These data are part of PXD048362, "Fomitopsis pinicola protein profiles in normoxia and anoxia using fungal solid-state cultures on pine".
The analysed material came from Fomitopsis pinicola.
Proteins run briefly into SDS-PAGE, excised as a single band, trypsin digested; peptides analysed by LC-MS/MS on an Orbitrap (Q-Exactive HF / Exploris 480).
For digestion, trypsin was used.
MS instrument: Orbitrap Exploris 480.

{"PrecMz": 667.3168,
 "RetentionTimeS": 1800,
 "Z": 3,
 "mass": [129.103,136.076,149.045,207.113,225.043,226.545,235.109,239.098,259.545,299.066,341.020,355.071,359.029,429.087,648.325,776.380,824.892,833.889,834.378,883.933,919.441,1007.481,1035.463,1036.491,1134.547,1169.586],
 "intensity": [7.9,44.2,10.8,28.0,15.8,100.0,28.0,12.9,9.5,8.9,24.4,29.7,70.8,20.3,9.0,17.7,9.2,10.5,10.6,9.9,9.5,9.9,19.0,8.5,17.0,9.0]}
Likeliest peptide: YAVDTQSTKETQELC[Carbamidomethyl]AR
Match probability: 90%
Competing matches: none found
Modified residues: carbamidomethylation on C15
Monoisotopic mass: 1998.9317 Da
Share of listed intensity explained: 30%
Bond coverage: 5 of 16
From protein: NAD-binding protein (FOMPIDRAFT_79861, S8F5T6)
Residues: 218-234
Precursor neutral mass: 1998.929 Da
Assigned peaks: 648.325 -> y5, 776.380 -> y6, 1134.547 -> y9, 833.889 -> y14^2, 235.109 -> b2, 824.892 -> y14-H2O^2, 207.113 -> a2, 136.076 -> imm. Y